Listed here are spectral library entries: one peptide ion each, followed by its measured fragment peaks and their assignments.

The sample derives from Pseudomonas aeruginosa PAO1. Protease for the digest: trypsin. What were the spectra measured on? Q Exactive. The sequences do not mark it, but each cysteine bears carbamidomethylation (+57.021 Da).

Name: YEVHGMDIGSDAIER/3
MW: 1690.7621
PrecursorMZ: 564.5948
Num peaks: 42
158.092 8 y1-NH3
171.113 31
173.128 100
175.119 42 y1
187.108 7
189.087 7
195.076 40
201.123 54
217.080 7
217.136 8
229.119 29
252.098 9
274.103 9 internal-SDA
283.142 8
304.160 17 y2
316.150 63
331.194 8
370.996 9
417.246 39 y3
441.154 33 internal-HGMD
459.216 11
459.711 9
488.279 61 y4
546.287 11
570.289 10
572.378 16
600.335 15
603.309 31 y5
669.291 12
700.429 31
729.346 11 y7-H2O
740.341 18
747.371 50 y7
748.362 15
773.417 16
813.513 15
832.325 48 b7
886.503 15
928.551 34
929.542 14
956.424 11
957.413 13
Posterior probability: 99%